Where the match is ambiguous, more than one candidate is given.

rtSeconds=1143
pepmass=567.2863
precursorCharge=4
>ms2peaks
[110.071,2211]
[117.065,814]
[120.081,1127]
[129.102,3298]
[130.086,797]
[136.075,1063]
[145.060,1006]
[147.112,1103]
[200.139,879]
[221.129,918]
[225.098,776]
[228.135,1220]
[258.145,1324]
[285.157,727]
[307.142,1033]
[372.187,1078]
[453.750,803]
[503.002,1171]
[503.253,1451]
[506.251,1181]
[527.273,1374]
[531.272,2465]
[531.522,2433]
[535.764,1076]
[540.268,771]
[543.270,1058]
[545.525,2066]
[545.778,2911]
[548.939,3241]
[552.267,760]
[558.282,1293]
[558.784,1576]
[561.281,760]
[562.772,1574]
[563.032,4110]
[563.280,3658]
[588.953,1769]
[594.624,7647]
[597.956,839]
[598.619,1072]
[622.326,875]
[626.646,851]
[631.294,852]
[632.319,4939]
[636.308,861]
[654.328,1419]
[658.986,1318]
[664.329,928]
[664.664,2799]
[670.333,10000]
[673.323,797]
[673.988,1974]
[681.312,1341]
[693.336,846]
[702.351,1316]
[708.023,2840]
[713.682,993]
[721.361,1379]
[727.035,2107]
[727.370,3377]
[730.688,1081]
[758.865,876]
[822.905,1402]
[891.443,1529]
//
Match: SGLNLHQRVHTGERPYNC[Carbamidomethyl]K
Estimated confidence: confident
Not ruled out: none
Chemical formula: C95H152N34O29S
Calculated mass: 2265.1185 Da
Mass error: -1.1 ppm
Observed mass: 2265.116 Da
Assigned peaks: 147.112 is y1, 307.142 is y2, 681.312 is y5, 631.294 is y10++, 758.865 is y12++, 506.251 is y12+++, 822.905 is y13++, 548.939 is y13+++, 891.443 is y14++, 594.624 is y14+++, 632.319 is y15+++, 670.333 is y16+++, 503.002 is y16++++, 708.023 is y17+++, 531.272 is y17++++, 727.035 is y18+++, 545.525 is y18++++, 145.060 is b2, 258.145 is b3, 372.187 is b4, 622.326 is b6, 453.750 is b8++, 129.102 is y1-H2O, 130.086 is y1-NH3, 117.065 is a2, 563.032 is p-NH3++++, 200.139 is int LN-CO, 228.135 is int LN, 285.157 is int GLN, 110.071 is imm(H), 136.075 is imm(Y), 503.253 is y16++++ 13C, 531.522 is y17++++ 13C, 545.778 is y18++++ 13C, 563.280 is p-NH3++++ 13C, 727.370 is y18+++ 13C

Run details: Conditions of this sample: run type: standard. Fragmentation = HCD. The sample consists of synthetic peptides.